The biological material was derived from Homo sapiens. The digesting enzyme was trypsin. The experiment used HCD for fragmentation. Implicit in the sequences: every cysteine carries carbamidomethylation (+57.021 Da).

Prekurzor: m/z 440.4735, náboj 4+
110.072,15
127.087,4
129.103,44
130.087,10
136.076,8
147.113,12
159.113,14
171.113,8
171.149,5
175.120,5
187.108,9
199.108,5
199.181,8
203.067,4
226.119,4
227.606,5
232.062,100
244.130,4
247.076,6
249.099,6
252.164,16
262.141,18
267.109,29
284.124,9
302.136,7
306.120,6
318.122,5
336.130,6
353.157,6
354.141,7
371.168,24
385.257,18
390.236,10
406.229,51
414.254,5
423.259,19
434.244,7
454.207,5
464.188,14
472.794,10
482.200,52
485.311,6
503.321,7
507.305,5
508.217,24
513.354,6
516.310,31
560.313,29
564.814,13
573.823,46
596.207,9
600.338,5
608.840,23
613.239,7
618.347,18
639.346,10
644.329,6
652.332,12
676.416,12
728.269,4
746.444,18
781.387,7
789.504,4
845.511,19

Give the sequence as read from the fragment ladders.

Precursor (4+) at m/z 440.4735: neutral mass 1757.865 Da.

Series: y; read from: C-terminus; start: water plus a proton (19.018):
y1 147.113: +128.095 = K
y2 262.141: +115.028 = D
y3 390.236: +128.095 = K
y4 503.321: +113.085 = L/I
y5 618.347: +115.026 = D
y6 746.444: +128.097 = K
y7 845.511: +99.067 = V
Intact peptide (MH+) less the final y ion: 913.36 = residues not identified by this step

b ladder as read from the N-terminus, with a proton (1.007) as the base:
b2 267.109: +266.102 = a gap (could be E + H, in either order)
b3 354.141: +87.032 = S
b4 482.200: +128.059 = Q
b5 613.239: +131.039 = M
b6 728.269: +115.030 = D

From b 728.269, y 845.511 and the neutral mass: 186.10 = a gap (could be S + V, in either order)

Sequence with mass gaps: {266.102}SQMD{186.10}VKDLKDK. L is written for L/I.

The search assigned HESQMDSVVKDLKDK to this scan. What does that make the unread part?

The gap of 266.102 is HE, calculated 266.102.
The gap of 186.10 is SV, calculated 186.100.
Total: 1757.862 Da calculated, 1757.865 Da from the precursor.

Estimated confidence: 99%
Identified fragments:
| m/z | ion |
|---|---|
| 482.200 | b4+ |
| 573.823 | y10++ |
| 129.103 | y1-H2O+ |
| 516.310 | y9++ |
| 267.109 | b2+ |
| 423.259 | y7++ |
| 845.511 | y7+ |
| 262.141 | y2+ |
| 618.347 | y5+ |
| 746.444 | y6+ |
| 252.164 | y4++ |
| 110.072 | immonium H |
| 464.188 | b4-H2O+ |
| 564.814 | y10-H2O++ |
| 147.113 | y1+ |
| 472.794 | y8++ |
| 130.087 | y1-NH3+ |
| 639.346 | y11++ |
| 390.236 | y3+ |
| 187.108 | y3-NH3++ |
| 284.124 | int. DSV-H2O |
| 503.321 | y4+ |
| 354.141 | b3+ |
| 613.239 | b5+ |
| 302.136 | int. DSV |
| 336.130 | b3-H2O+ |
| 485.311 | y4-H2O+ |
| 249.099 | b2-H2O+ |
| 247.076 | int. MD |
| 454.207 | a4+ |
| 507.305 | y9-H2O++ |
| 600.338 | y5-H2O+ |
| 414.254 | y7-H2O++ |
| 728.269 | b6+ |
| 244.130 | y2-H2O+ |
| 203.067 | int. DS |